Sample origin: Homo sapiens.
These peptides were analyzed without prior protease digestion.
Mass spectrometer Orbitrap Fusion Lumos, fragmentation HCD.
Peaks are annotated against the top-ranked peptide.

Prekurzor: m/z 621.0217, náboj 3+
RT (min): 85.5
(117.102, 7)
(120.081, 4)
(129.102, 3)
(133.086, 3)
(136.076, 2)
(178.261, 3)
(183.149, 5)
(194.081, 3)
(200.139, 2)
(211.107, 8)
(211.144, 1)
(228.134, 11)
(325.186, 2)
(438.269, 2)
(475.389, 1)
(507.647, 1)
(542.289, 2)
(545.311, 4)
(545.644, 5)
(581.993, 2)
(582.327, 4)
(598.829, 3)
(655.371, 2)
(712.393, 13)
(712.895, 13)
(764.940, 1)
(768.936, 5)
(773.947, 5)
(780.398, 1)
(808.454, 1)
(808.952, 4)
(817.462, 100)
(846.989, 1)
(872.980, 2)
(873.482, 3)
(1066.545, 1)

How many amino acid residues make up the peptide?
Its length is 15 residues.

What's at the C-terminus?
Serine, S.

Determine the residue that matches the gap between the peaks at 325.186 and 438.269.
A difference of 113.083 is observed; it matches leucine or isoleucine (L/I), residue mass 113.084.

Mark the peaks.
120.081 immonium F | 136.076 immonium Y | 183.149 internal PI-CO | 200.139 a2 | 211.107 b2-NH3 | 211.144 internal PI | 228.134 b2 | 325.186 b3 | 438.269 b4 | 542.289 y8++ | 545.311 y13+++ | 545.644 y13+++ 13C | 598.829 y9++ | 655.371 y10++ | 712.393 y11++ | 712.895 y11++ 13C | 768.936 y12++ | 780.398 y6 | 808.454 y13-H2O++ | 808.952 y13-NH3++ | 817.462 y13++ | 872.980 y14-NH3++ | 873.482 y14-NH3++ 13C | 1066.545 y8-NH3

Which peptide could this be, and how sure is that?
#1 VQPINLIFRYLQNRS: 0.99